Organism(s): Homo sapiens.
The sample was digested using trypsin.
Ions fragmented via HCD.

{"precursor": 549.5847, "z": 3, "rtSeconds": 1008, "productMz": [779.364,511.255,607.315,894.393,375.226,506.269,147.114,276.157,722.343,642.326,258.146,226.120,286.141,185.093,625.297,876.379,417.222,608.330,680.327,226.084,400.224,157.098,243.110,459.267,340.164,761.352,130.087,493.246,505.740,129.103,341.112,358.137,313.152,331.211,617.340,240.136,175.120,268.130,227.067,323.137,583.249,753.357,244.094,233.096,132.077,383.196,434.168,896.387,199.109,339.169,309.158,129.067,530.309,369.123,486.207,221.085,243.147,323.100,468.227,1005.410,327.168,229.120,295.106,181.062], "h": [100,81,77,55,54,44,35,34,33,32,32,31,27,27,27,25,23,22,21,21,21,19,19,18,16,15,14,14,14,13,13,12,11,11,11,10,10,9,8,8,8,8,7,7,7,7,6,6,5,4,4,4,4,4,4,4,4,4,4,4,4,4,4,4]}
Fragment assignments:
y1: 147.11
y2: 276.16
y3: 375.23
y4: 506.27
y5: 607.32
y6: 722.34
y7: 779.36
y8: 894.39
b2: 185.09
b3: 286.14
b4: 383.20
b5: 511.26
b6: 625.30
b7: 753.36
y1-H2O: 129.10
y1-NH3: 130.09
y7-H2O: 761.35
y8-H2O: 876.38
b3-H2O: 268.13
b5-H2O: 493.25
a2: 157.10
a3: 258.15
int(PT): 199.11
int(PQ): 226.12
int(VE): 229.12
int(TM): 233.10
int(QN): 243.11
int(QD): 244.09
int(TPQ-H2O): 309.16
int(TPQ): 327.17
int(PQN): 340.16
int(NQD): 358.14
int(PQNQD): 583.25
Possible identities:
  SPTPQNQDGDTMVEK, secure
PTMs: none | Mass error: +4.2 ppm | Species: Homo sapiens | Observed mass: 1645.732 Da | Residues whose order the peaks leave open: S1-P2